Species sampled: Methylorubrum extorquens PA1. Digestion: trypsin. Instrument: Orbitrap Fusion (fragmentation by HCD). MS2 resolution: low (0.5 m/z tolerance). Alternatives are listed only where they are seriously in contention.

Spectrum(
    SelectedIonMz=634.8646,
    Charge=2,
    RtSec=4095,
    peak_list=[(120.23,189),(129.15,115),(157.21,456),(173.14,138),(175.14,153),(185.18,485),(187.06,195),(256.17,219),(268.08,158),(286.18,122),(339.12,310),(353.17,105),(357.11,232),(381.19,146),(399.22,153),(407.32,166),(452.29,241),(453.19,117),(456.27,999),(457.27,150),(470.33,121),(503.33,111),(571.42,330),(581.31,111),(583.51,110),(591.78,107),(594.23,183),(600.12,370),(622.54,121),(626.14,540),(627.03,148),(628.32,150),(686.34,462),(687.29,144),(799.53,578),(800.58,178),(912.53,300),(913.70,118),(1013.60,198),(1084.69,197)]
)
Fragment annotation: 157.21 a2; 175.14 y1; 185.18 b2; 256.17 b3; 357.11 b4; 452.29 b5-H2O; 456.27 y4; 457.27 y4 isotope; 470.33 b5; 571.42 y5; 583.51 b6; 626.14 precursor-H2O^2+; 686.34 y6; 687.29 y6 isotope; 799.53 y7; 800.58 y7 isotope; 912.53 y8; 913.70 y8 isotope; 1013.60 y9; 1084.69 y10
Leading candidate: ALATLIDDPALR
How sure: 99%
Calculated mass: 1267.7136 Da; Precursor mass error: +0.8 ppm; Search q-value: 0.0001; Precursor neutral mass: 1267.715 Da; Residues whose order the peaks leave open: A1-L2, P9-L11